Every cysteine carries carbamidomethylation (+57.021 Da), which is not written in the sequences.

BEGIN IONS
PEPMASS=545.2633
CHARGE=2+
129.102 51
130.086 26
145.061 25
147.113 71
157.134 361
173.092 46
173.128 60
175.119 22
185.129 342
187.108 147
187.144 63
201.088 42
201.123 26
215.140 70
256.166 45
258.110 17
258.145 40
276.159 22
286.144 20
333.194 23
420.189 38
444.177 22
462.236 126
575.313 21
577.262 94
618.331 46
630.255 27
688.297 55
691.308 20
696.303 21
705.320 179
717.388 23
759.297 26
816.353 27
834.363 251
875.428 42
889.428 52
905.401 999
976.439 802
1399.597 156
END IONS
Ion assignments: 129.102: y1-H2O, 130.086: y1-NH3, 147.113: y1, 157.134: a2, 173.092: internal-AE-CO, 185.129: b2, 201.088: internal-AE, 256.166: b3, 258.110: internal-EQ, 258.145: y2-H2O, 276.159: y2, 462.236: y3, 577.262: y4, 688.297: y5-NH3, 705.320: y5, 816.353: y6-H2O, 834.363: y6, 905.401: y7, 976.439: y8
Candidate: IAAEQDWEK
ID confidence: secure, 99%
Chemical formula: C48H72N12O17 | Error: -1.6 ppm | Backbone bonds with an ion: 8 of 8 | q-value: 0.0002 | Neutral mass: 1088.512 Da | Residues the ladder does not order: none

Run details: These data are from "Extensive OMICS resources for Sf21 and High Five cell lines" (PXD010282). The study covers Spodoptera frugiperda and Trichoplusia ni. The sample: strain: High Five; material: cells; extract: tryptic peptides, high pH reversed-phase prefractionated; method: MaxQuant Andromeda peak list, HCD FTMS. enzyme=trypsin. Where isotope peaks gave a fragment's charge, it was converted to its singly charged m/z.